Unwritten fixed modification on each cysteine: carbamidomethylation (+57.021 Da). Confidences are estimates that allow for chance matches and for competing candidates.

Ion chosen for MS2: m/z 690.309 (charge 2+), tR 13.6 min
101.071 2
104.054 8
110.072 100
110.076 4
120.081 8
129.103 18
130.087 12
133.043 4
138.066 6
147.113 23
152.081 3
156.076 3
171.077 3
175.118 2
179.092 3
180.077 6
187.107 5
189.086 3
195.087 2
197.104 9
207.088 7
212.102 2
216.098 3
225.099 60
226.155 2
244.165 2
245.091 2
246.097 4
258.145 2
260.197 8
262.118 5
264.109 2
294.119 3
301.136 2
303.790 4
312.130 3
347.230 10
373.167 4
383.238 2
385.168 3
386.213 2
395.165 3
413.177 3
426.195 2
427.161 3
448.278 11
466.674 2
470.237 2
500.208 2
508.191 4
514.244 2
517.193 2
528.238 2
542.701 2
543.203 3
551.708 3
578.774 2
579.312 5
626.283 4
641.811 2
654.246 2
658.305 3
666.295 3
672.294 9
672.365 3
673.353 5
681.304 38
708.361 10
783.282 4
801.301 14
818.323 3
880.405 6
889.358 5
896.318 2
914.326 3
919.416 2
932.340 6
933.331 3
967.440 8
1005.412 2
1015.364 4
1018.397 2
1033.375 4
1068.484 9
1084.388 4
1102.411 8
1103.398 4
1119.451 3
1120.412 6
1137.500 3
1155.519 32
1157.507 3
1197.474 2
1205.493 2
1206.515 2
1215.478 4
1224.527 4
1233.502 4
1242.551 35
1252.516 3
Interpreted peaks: 104.054 -> imm M | 110.072 -> imm H | 129.103 -> y1-H2O+ | 130.087 -> y1-NH3+ | 147.113 -> y1+ | 171.077 -> internal-ST-H2O | 189.086 -> internal-ST | 197.104 -> a2+ | 207.088 -> b2-H2O+ | 225.099 -> b2+ | 260.197 -> y2+ | 294.119 -> b3-H2O+ | 312.130 -> b3+ | 347.230 -> y3+ | 395.165 -> b4-H2O+ | 413.177 -> b4+ | 448.278 -> y4+ | 466.674 -> b9++ | 500.208 -> b5+ | 508.191 -> b10-H2O++ | 517.193 -> b10++ | 551.708 -> b11-H2O++ | 579.312 -> y5+ | 654.246 -> b7-H2O+ | 681.304 -> prec-H2O++ | 708.361 -> y6+ | 783.282 -> b8-H2O+ | 801.301 -> b8+ | 880.405 -> y8+ | 914.326 -> b9-H2O+ | 932.340 -> b9+ | 967.440 -> y9+ | 1015.364 -> b10-H2O+ | 1033.375 -> b10+ | 1068.484 -> y10+ | 1102.411 -> b11-H2O+ | 1120.412 -> b11+ | 1137.500 -> y11-H2O+ | 1155.519 -> y11+ | 1215.478 -> b12-H2O+ | 1224.527 -> y12-H2O+ | 1233.502 -> b12+ | 1242.551 -> y12+
Likeliest peptide: HSSTSGDEMTSLK
P(correct): 99%
Mods: none
Chemical formula: C54H90N16O24S
Calculated monoisotopic mass: 1378.6035 Da
Neutral mass: 1378.603 Da
Specificity: one end was not made by the enzyme
Order not shown by the fragments: G6-D7

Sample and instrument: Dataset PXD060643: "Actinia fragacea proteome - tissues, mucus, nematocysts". Species: Actinia fragacea. Enzyme: trypsin. Acquisition: HCD on Q Exactive HF.